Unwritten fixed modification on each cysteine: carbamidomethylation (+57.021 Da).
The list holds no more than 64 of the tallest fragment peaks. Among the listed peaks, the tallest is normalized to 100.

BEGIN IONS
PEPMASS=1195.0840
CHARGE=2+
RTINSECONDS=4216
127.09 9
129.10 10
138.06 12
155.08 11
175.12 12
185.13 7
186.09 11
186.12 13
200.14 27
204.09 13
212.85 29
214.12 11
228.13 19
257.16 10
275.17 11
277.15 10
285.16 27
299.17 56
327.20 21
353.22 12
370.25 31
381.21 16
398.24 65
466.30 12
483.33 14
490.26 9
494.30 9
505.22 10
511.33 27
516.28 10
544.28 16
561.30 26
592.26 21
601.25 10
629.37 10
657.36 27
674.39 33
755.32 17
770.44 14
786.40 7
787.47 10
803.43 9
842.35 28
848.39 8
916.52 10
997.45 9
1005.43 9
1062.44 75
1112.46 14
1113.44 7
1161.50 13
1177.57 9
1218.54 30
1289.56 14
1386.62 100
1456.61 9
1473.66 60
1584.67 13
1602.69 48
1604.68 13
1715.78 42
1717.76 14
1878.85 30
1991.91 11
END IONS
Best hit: IANVLYIESPAGVGYSYSDDQK [99%]
Mods: none
Theoretical neutral mass: 2388.1485 Da
Bond coverage: 18 of 21
Source protein: Carboxypeptidase (si:ch211-122f10.4, F1QYP6)
Protein positions: 112-133
Species: Danio rerio
Neutral mass: 2388.153 Da
Residues whose order the peaks leave open: I1-A2, Q21-K22
Labelled peaks: 129.10: y1-H2O+, 185.13: b2+, 186.09: int AN, 186.12: int NV-CO, 214.12: int NV, 228.13: int AGV, 257.16: y2-H2O+, 275.17: y2+, 277.15: int LY, 285.16: int ANV, 299.17: b3+, 327.20: int NVL, 370.25: a4+, 381.21: b4-NH3+, 398.24: b4+, 483.33: a5+, 490.26: int NVLY, 494.30: b5-NH3+, 505.22: y4+, 511.33: b5+, 592.26: y5+, 601.25: y11-NH3++, 657.36: b6-NH3+, 674.39: b6+, 755.32: y6+, 770.44: b7-NH3+, 787.47: b7+, 842.35: y7+, 916.52: b8+, 1005.43: y8+, 1062.44: y9+, 1161.50: y10+, 1218.54: y11+, 1289.56: y12+, 1386.62: y13+, 1456.61: y14-NH3+, 1473.66: y14+, 1584.67: y15-H2O+, 1602.69: y15+, 1715.78: y16+, 1878.85: y17+, 1991.91: y18+

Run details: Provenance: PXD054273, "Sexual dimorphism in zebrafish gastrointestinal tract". Sample source (organism): Danio rerio. Conditions of this sample: material: gastrointestinal tract. Digestion was done with trypsin. Fragment spectra were generated by HCD and measured on Q Exactive HF.